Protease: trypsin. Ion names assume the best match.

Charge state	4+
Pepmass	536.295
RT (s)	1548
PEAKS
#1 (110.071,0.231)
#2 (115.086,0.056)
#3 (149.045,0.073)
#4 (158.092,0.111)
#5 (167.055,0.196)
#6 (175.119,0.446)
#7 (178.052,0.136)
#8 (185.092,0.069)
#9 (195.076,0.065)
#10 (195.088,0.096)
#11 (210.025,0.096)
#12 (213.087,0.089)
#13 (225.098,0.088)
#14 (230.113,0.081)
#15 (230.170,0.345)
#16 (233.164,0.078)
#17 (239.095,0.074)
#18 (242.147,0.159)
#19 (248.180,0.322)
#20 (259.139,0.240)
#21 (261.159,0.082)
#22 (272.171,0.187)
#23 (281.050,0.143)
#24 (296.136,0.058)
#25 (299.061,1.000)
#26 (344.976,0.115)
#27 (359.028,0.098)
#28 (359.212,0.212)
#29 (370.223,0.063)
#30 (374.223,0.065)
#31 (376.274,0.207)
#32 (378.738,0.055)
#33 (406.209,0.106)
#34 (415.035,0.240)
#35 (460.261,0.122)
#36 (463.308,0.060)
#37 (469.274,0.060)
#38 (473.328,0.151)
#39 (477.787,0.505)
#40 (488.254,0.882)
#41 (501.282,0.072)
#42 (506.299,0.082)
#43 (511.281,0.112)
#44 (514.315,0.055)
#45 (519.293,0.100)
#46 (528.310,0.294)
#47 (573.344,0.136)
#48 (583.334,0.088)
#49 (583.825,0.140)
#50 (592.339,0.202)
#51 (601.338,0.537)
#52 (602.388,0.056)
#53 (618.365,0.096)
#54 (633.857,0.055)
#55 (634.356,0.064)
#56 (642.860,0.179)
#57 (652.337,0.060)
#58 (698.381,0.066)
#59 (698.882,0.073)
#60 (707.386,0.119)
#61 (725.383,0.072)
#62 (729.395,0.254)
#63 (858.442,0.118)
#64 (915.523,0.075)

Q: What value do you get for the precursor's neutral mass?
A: Taking the proton mass 1.00728 off the m/z and then multiplying by 4 gives 2141.151 Da.

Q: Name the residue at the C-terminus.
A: The residue is lysine (K).

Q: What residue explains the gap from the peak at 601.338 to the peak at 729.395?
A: Between the peaks lies a gap of 128.057, matching glutamine (Q), for which the residue mass is 128.059.

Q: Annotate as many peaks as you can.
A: 376.274 [y1 +K(tmt)]; 378.738 [y4^2 +HSR]; 477.787 [y6^2 +PT]; 528.310 [y7^2 +T]; 592.339 [y8^2 +Q]; 642.860 [y9^2 +T]; 707.386 [y10^2 +E]; 359.212 [b1 +(tmt)-E]; 488.254 [b2 +E]; 601.338 [b3 +I]; 729.395 [b4 +Q]; 858.442 [b5 +E]; 370.223 [y4-17^2]; 469.274 [y6-17^2]; 583.825 [y8-17^2]; 633.857 [y9-18^2]; 698.381 [y10-18^2]; 460.261 [a2]; 573.344 [a3]; 225.098 [internal HS]; 230.113 [internal TQ]; 110.071 [imm. H]; 230.170 [tag ion]; 634.356 [y9-18^2 isotope]; 698.882 [y10-18^2 isotope]

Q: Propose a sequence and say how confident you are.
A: (tmt)-EEIQETQTPTHSRK(tmt)
Assignment confidence: near certain